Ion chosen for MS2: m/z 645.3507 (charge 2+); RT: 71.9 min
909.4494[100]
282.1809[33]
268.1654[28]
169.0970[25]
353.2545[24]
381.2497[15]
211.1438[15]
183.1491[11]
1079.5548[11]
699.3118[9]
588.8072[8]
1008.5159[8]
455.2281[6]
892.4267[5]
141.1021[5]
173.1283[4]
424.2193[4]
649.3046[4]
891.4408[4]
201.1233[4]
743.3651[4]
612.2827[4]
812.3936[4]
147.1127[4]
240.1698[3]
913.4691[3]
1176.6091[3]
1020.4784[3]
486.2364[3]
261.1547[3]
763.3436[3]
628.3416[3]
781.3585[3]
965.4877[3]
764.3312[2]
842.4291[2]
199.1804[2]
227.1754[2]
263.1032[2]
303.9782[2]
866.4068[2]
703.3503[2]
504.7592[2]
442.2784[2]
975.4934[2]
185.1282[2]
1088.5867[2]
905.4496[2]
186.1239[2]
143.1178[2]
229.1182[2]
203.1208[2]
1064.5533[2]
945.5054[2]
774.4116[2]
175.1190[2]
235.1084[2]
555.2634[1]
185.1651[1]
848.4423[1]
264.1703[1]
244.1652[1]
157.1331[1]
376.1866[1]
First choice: LPAVPLSGMYNK [very high, 99%]
Modifications: none | Elemental formula: C59H96N14O16S | Monoisotopic mass: 1288.6849 Da | Matched intensity: 82% | Bonds covered: 11 of 11 | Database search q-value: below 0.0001 | Neutral mass: 1288.687 Da
Annotation: 147.1127 [y1] | 261.1547 [y2] | 424.2193 [y3] | 555.2634 [y4] | 612.2827 [y5] | 699.3118 [y6] | 812.3936 [y7] | 909.4494 [y8] | 455.2281 [y8(2+)] | 1008.5159 [y9] | 504.7592 [y9(2+)] | 1079.5548 [y10] | 1176.6091 [y11] | 588.8072 [y11(2+)] | 211.1438 [b2] | 282.1809 [b3] | 381.2497 [b4] | 891.4408 [y8-H2O] | 892.4267 [y8-NH3] | 264.1703 [b3-H2O] | 183.1491 [a2] | 353.2545 [a4] | 141.1021 [internal-PA-CO] | 169.0970 [internal-PA] | 173.1283 [internal-LS-CO] | 201.1233 [internal-LS] | 268.1654 [internal-PAV] | 486.2364 [internal-PLSGM] | 649.3046 [internal-PLSGMY]

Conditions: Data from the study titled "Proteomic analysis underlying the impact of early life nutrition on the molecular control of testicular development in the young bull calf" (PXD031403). Sample organism: Bos taurus. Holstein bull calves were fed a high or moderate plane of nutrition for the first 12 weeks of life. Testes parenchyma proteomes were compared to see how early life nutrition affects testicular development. Recorded for this sample: material: testes parenchyma. Digestion enzyme: trypsin. The mass spectrometer used was Q Exactive, with HCD as the fragmentation method.